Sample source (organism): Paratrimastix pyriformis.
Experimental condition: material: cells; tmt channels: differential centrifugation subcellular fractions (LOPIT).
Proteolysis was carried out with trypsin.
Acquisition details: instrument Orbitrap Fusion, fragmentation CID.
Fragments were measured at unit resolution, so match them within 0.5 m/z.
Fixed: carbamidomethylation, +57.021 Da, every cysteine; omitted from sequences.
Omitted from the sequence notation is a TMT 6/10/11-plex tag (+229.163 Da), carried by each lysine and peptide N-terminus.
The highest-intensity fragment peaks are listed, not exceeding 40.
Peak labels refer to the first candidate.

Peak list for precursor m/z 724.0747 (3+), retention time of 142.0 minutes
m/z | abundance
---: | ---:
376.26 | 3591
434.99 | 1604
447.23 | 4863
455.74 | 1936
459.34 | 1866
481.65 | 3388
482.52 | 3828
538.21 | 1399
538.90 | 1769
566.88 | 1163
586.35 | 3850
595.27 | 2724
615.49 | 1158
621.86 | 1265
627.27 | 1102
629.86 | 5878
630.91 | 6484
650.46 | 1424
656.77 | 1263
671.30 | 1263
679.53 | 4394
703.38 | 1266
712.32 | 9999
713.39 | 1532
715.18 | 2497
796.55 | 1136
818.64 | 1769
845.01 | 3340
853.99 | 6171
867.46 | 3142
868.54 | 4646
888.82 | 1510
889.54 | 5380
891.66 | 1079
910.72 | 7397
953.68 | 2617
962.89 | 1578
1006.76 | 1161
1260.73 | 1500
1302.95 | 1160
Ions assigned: 615.49 is y5 | 910.72 is y8 +PPT | 455.74 is y8^2+ | 627.27 is y12^2+ | 459.34 is b6^2+ | 566.88 is b8^2+ +QS | 595.27 is b9^2+ +G | 1260.73 is b10 +A | 630.91 is b10^2+ | 679.53 is b11^2+ +P | 891.66 is b15^2+ | 796.55 is y7-17 | 621.86 is b10-18^2+ | 586.35 is b9-18^2+ or b3-18
Potential peptides:
- SWTEALQSGAPPTLLLTR - 60%
Precursor neutral mass: 2169.202 Da